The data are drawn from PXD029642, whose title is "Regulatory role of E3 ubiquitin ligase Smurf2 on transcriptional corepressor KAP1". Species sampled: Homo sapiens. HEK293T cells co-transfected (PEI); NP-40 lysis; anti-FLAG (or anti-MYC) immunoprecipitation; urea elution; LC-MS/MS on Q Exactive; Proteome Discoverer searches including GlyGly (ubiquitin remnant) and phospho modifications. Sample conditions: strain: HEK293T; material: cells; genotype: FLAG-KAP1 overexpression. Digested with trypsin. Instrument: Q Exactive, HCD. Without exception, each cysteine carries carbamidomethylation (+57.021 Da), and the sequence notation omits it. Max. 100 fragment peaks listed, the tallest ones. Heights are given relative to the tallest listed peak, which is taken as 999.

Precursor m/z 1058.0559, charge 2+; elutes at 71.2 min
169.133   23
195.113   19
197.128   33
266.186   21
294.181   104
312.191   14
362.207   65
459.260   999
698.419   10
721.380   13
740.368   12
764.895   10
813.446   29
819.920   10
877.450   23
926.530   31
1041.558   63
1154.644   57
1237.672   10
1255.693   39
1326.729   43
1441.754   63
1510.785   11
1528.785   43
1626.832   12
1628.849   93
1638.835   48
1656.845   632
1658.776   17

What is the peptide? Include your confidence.
VSLERLDLDLTADSQPPVF
How sure: firm, 99%
Not ruled out: none in contention

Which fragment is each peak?
169.133,internal PV-28
195.113,internal PP
197.128,internal PV
294.181,internal PPV
362.207,y3
459.260,y4
698.419,b6
721.380,b13^2+
764.895,b14^2+
813.446,b7
819.920,b15-18^2+
877.450,b16^2+
926.530,b8
1041.558,b9
1154.644,b10
1237.672,b11-18
1255.693,b11
1326.729,b12
1441.754,b13
1510.785,b14-18
1528.785,b14
1628.849,a15
1638.835,b15-18
1656.845,b15